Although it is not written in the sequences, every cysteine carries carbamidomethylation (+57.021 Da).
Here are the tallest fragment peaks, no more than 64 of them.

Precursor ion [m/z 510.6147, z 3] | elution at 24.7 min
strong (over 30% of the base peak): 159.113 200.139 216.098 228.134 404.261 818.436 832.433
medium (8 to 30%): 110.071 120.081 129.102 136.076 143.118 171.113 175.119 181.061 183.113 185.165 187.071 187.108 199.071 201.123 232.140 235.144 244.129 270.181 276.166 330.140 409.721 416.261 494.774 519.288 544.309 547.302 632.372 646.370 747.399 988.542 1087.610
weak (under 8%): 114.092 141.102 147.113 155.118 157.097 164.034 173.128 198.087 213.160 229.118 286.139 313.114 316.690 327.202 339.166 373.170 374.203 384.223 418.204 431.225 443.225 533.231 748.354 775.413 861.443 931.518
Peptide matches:
1. SQNIVGIADIDTRK (99%)
Modified residues: none
Theoretical neutral mass: 1528.8209 Da
Bond coverage: 11 of 13
Protein match: Carbamoyl phosphate synthase small chain (carA, B6ENC9)
Protein's organism: Aliivibrio salmonicida
Observed mass: 1528.822 Da
Fragment matches: y(1)-18 129.102; y(1) 147.113; b(2)-18 198.087; b(2)-17 199.071; b(2) 216.098; IVG internal 270.181; b(3)-17 313.114; y(5)(2+) 316.690; NIV internal 327.202; b(3) 330.140; y(6)(2+) 374.203; NIVG internal 384.223; y(3) 404.261; y(7)(2+) 409.721; b(4) 443.225; y(9)(2+) 494.774; y(4) 519.288; y(10)(2+) 544.309; y(5) 632.372; y(6) 747.399; y(7) 818.436; y(8) 931.518; y(9) 988.542; y(10) 1087.610
Looks chimeric with: GSINPHTKFESEVYVLSKDEGGR/5 at m/z 510.66, with y(1) 175.119; y(2) 232.140; y(4) 418.204; y(5) 533.231; y(7) 748.354; y(8) 861.443

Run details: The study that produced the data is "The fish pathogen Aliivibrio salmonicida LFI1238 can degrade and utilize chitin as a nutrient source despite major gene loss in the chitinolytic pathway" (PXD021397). Material from Aliivibrio salmonicida LFI1238 was analysed. Protein cleavage by trypsin. Fragmentation was carried out by HCD, with Q Exactive as the instrument.